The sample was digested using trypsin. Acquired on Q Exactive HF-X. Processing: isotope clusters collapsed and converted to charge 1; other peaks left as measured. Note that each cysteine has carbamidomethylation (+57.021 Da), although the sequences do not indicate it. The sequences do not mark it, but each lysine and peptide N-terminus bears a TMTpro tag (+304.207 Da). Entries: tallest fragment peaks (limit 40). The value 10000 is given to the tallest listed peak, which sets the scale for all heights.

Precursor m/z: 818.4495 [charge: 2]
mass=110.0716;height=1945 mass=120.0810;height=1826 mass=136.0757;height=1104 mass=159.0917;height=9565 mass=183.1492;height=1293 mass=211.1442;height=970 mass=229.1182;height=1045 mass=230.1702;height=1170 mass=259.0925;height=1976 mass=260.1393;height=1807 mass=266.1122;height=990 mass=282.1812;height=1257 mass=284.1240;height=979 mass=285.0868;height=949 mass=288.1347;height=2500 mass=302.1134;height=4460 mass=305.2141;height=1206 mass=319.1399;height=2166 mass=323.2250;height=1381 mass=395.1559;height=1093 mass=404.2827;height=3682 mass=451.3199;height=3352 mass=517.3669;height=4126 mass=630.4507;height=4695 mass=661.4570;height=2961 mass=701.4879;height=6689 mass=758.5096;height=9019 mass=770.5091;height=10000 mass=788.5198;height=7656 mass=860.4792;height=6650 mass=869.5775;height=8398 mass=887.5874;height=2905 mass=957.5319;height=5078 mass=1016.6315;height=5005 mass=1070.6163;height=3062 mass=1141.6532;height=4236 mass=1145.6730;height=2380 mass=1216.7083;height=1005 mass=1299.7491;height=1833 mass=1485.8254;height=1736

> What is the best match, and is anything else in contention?
VILASVEEATWN (confident)

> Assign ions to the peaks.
{"159.0917": "imm(W)", "229.1182": "VE internal", "259.0925": "EE internal", "260.1393": "TW-CO internal", "288.1347": "TW internal", "302.1134": "y2-NH3", "305.2141": "intact tag", "319.1399": "y2", "404.2827": "b1", "517.3669": "b2", "630.4507": "b3", "701.4879": "b4", "770.5091": "b5-H2O", "788.5198": "b5", "869.5775": "b6-H2O", "887.5874": "b6", "1016.6315": "b7", "1145.6730": "b8", "1216.7083": "b9", "1299.7491": "b10-H2O", "1485.8254": "b11-H2O"}

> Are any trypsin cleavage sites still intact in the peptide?
The peptide contains none.